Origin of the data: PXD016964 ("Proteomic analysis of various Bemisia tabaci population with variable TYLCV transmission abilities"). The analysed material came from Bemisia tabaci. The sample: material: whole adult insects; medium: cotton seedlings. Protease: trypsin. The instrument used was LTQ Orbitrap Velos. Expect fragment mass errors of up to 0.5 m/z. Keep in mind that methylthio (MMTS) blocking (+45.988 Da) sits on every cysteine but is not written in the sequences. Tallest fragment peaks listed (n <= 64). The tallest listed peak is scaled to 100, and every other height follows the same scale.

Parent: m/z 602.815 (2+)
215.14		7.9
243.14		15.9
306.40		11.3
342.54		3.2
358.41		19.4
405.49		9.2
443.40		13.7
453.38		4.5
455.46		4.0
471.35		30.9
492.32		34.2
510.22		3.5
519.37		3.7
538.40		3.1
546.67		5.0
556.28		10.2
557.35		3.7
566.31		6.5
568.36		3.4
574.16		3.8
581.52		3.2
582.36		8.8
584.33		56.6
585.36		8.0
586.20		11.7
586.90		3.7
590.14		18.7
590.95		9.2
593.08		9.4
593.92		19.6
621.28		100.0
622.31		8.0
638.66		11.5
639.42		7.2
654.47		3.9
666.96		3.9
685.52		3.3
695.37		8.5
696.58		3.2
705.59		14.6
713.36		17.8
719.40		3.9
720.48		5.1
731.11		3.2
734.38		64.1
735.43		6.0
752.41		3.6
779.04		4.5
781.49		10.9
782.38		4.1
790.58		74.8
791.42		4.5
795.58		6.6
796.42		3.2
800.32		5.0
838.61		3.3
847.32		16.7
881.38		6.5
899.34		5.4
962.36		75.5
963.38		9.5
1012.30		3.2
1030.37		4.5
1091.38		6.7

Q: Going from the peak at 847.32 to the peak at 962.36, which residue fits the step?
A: The distance between the peaks is 115.04, which fits the residue mass of aspartate (D), 115.03.

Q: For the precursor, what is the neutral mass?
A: It comes to 1203.615 Da, via (m/z − 1.00728) × 2.

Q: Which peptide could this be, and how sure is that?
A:
#1 IEDLIESVMR, very high, 99%

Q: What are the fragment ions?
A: y5 621.28; y8 962.36; y6 734.38; b5 584.33; y4 492.32; b4 471.35; p-H2O²⁺ 593.92; b3 358.41; b6 713.36; y7 847.32; b2 243.14; a4 443.40; y2 306.40; a5 556.28; y8 iso1 963.38; y3 405.49; b6-H2O 695.37; b5 iso1 585.36; y5 iso1 622.31; a2 215.14; b8-H2O 881.38; b5-H2O 566.31; y6 iso1 735.43; b8 899.34; b7 800.32; b4-H2O 453.38; b9 1030.37

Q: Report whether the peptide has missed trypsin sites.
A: None.